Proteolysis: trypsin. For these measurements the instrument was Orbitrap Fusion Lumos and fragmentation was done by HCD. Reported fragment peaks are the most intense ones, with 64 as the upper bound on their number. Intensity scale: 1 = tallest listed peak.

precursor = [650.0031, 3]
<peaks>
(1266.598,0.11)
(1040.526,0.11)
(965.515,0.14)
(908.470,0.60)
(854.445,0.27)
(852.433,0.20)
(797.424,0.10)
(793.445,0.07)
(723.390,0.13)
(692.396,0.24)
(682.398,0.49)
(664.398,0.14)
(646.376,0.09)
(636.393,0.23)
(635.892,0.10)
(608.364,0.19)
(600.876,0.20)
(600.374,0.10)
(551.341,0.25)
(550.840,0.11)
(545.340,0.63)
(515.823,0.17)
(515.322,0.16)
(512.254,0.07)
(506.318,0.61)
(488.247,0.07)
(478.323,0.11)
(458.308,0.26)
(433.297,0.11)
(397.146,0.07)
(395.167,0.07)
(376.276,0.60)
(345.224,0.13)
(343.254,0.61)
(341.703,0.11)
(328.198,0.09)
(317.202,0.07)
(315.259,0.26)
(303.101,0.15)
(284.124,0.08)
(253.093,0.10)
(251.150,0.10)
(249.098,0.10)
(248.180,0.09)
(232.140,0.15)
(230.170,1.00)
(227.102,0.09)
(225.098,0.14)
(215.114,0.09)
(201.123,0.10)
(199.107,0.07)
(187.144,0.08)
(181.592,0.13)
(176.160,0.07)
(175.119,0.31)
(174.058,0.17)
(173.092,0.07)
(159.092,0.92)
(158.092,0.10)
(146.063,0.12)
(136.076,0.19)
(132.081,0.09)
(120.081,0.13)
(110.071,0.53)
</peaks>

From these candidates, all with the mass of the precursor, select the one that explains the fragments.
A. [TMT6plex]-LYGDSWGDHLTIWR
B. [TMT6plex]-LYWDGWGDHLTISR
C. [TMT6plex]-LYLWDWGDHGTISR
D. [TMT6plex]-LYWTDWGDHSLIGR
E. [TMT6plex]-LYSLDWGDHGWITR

Best fit: D

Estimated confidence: 99%
Interpreted peaks: 175.119 (y1), 232.140 (y2), 345.224 (y3), 458.308 (y4), 545.340 (y5), 682.398 (y6), 341.703 (y6(2+)), 797.424 (y7), 854.445 (y8), 1040.526 (y9), 343.254 (b1), 506.318 (b2), 692.396 (b3), 793.445 (b4), 908.470 (b5), 1266.598 (b8), 158.092 (y1-NH3), 215.114 (y2-NH3), 328.198 (y3-NH3), 512.254 (y9-NH3(2+)), 315.259 (a1), 478.323 (a2), 664.398 (a3), 201.123 (internal SL), 225.098 (internal HS), 253.093 (internal DH), 397.146 (internal GDHS), 110.071 (immonium H), 136.076 (immonium Y), 159.092 (immonium W), 230.170 (cleaved tag)